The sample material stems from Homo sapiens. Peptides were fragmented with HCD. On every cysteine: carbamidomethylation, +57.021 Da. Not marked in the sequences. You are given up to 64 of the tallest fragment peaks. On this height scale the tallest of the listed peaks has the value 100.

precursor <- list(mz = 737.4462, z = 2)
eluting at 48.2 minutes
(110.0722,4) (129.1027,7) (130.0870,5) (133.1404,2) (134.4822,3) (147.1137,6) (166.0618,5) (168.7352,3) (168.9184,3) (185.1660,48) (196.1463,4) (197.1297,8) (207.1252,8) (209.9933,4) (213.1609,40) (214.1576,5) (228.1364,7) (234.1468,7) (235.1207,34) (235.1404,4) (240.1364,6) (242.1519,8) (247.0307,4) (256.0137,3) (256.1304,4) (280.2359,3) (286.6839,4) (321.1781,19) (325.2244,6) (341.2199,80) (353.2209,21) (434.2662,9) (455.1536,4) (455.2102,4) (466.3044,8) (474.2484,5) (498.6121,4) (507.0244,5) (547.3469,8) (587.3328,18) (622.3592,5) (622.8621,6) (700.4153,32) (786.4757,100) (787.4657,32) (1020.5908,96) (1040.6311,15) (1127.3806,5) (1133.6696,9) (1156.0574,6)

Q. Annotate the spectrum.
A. Imm-H 110.0722; y1-H2O+ 129.1027; y1-NH3+ 130.0870; y1+ 147.1137; a2+ 185.1660; int PH-CO 207.1252; b2+ 213.1609; int QL-CO 214.1576; int VQ 228.1364; y2+ 234.1468; int PH 235.1207; int PAA 240.1364; int QL 242.1519; y3+ 321.1781; b3+ 341.2199; int PAAL 353.2209; y4+ 434.2662; int PAALI 466.3044; int PHPAA 474.2484; y5+ 547.3469; int PHPAAL 587.3328; y12-H2O++ 622.3592; y12-NH3++ 622.8621; y8+ 786.4757; y10+ 1020.5908; b10+ 1040.6311; y11+ 1133.6696

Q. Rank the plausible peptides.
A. LVQLPHPAALISSK
Confidence in the match: confident

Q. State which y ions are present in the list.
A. y1, y2, y3, y4, y5, y8, y10 and y11.

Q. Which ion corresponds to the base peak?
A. For m/z 786.4757, the assignment is y8+: the last 8 residues (PAALISSK), charge 1+.

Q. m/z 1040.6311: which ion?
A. The signal at m/z 1040.6311 is annotated b10+: the first 10 residues (LVQLPHPAAL), charge 1+.